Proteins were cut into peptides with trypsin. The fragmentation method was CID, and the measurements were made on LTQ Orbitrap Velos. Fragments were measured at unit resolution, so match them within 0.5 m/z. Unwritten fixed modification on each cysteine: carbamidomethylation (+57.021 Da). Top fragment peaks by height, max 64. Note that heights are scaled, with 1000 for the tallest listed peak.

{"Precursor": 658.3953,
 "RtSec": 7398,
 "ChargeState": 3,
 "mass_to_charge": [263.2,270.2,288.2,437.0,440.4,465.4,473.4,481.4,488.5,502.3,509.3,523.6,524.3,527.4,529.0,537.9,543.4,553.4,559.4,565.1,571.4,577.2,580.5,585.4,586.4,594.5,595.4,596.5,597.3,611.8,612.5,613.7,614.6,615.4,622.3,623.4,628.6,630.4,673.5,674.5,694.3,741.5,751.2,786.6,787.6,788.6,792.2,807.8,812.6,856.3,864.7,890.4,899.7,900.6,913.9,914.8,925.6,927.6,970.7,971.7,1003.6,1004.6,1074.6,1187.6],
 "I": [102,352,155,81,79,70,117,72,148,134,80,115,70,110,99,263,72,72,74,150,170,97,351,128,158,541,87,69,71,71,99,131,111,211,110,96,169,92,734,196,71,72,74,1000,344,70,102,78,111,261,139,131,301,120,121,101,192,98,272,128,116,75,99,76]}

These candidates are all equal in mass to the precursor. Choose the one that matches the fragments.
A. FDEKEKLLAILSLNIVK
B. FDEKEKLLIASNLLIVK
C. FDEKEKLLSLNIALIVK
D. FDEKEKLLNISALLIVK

Which one? A, FDEKEKLLAILSLNIVK. Matched b and y fragment ions: 20 for A, 14 for B, 11 for C and 13 for D.

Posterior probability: 99%
Annotation: 263.2 [b2]; 473.4 [y4]; 502.3 [b4-H2O or b8²⁺]; 529.0 [b9-H2O²⁺]; 537.9 [b9²⁺]; 585.4 [b10-H2O²⁺]; 586.4 [y5]; 594.5 [b10²⁺]; 673.5 [y6]; 674.5 [y6 13C]; 751.2 [b13²⁺]; 786.6 [y7]; 787.6 [y7 13C]; 856.3 [y15²⁺]; 864.7 [b15²⁺]; 890.4 [b7]; 899.7 [y8]; 900.6 [y8 13C]; 913.9 [y16²⁺ or b16²⁺]; 970.7 [y9]; 971.7 [y9 13C]; 1003.6 [b8]; 1004.6 [b8 13C]; 1074.6 [b9]; 1187.6 [b10]